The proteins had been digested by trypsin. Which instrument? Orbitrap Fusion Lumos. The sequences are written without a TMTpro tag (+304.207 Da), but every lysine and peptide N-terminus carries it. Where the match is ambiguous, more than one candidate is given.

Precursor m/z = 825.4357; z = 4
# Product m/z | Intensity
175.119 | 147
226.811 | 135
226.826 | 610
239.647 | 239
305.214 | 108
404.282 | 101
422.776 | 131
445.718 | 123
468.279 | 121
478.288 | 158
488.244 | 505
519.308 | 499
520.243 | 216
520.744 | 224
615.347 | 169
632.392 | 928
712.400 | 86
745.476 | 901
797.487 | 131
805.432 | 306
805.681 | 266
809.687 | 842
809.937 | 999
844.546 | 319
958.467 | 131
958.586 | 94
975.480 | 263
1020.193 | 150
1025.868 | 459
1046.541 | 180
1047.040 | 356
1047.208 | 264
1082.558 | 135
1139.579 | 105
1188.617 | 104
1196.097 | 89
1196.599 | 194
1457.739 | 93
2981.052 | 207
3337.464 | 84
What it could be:
#1 VDILVNNAGGGGPKPFDM(+15.99)PMADFRR: 45%
#2 VDILVNNAGGGGPKPFDMPM(+15.99)ADFRR: 45%
Same sequence; the site is what is uncertain.
Annotated peaks, taking the likeliest candidate:
m/z 632.392: b3
m/z 745.476: b4
m/z 488.244: y8-CH4SO 2+
m/z 519.308: b2
m/z 844.546: b5
m/z 975.480: y8-CH4SO
m/z 239.647: y3 2+
m/z 520.744: y8 2+ 13C
m/z 520.243: y8 2+
m/z 478.288: y3
m/z 175.119: y1
m/z 305.214: cleaved tag
m/z 404.282: b1
m/z 958.586: b6